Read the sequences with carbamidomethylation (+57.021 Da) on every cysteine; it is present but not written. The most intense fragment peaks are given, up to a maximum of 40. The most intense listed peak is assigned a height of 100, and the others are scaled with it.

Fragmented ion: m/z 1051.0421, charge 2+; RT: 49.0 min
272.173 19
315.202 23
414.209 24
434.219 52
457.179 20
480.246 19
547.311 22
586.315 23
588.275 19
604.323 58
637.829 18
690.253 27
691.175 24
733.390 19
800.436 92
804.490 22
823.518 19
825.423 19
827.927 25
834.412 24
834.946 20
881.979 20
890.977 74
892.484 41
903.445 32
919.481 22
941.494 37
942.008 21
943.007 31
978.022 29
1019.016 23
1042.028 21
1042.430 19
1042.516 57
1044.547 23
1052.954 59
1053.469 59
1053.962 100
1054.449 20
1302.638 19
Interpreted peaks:
272.17 a2
414.21 b3
434.22 y4
547.31 y5
586.32 y11^2
588.28 b5
604.32 y6
800.44 y8
825.42 b15-18^2
881.98 b16-18^2
890.98 b16^2
941.49 b17^2
1042.03 p-18^2
1042.52 p-17^2
Assignment: IWNSSLQTNKEPVGILTSN (confident)
PTMs: none; Formula: C92H149N25O31; Theoretical neutral mass: 2100.0851 Da; Error: -7.4 ppm; Intensity explained: 41%; Bonds covered: 9 of 18; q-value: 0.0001; Peptide ends: one end was not made by the enzyme; Residues the ladder does not order: I1-N3, L6-T8, N9-E11, P12-V13, S18-N19

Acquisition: The sample: organism: Macaca fascicularis; material: sperm. The proteins underwent trypsin digestion. Acquisition was done on timsTOF Pro.